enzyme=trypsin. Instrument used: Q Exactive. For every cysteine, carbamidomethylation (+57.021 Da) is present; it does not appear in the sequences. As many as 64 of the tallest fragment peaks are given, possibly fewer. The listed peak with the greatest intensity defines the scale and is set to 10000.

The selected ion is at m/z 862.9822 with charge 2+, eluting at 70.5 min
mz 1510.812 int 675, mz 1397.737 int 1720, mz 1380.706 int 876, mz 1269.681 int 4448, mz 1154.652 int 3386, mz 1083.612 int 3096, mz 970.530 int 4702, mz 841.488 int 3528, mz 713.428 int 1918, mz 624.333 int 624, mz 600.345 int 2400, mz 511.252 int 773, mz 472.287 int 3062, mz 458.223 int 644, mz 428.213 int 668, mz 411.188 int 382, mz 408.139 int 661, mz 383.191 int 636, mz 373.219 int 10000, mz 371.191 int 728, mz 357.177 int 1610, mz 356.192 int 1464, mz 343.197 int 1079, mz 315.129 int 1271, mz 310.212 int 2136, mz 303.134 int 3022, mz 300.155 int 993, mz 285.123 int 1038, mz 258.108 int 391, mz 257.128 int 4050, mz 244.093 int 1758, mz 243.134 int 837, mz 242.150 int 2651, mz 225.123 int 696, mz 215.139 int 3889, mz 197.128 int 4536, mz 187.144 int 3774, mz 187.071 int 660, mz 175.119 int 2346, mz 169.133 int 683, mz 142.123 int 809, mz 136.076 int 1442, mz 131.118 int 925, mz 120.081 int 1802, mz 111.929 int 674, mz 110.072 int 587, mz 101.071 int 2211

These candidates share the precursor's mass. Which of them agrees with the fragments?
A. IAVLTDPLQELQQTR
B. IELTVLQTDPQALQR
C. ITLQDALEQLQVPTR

The answer is C, ITLQDALEQLQVPTR. How many b and y ions match? 1 for A, 2 for B and 13 for C.

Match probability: 0.99
Ion assignments: 175.119 -> y1, 373.219 -> y3, 472.287 -> y4, 600.345 -> y5, 713.428 -> y6, 841.488 -> y7, 970.530 -> y8, 1083.612 -> y9, 1154.652 -> y10, 1269.681 -> y11, 1397.737 -> y12, 1510.812 -> y13, 215.139 -> b2, 356.192 -> y3-NH3, 1380.706 -> y12-NH3, 197.128 -> b2-H2O, 310.212 -> b3-H2O, 624.333 -> b6-H2O, 187.144 -> a2, 187.071 -> int. DA, 225.123 -> int. LE-H2O, 242.150 -> int. LQ, 243.134 -> int. LE, 244.093 -> int. QD, 258.108 -> int. EQ, 300.155 -> int. DAL, 315.129 -> int. QDA, 343.197 -> int. TLQ, 357.177 -> int. LQD, 371.191 -> int. LEQ, 428.213 -> int. LQDA, 458.223 -> int. TLQD, 101.071 -> imm Q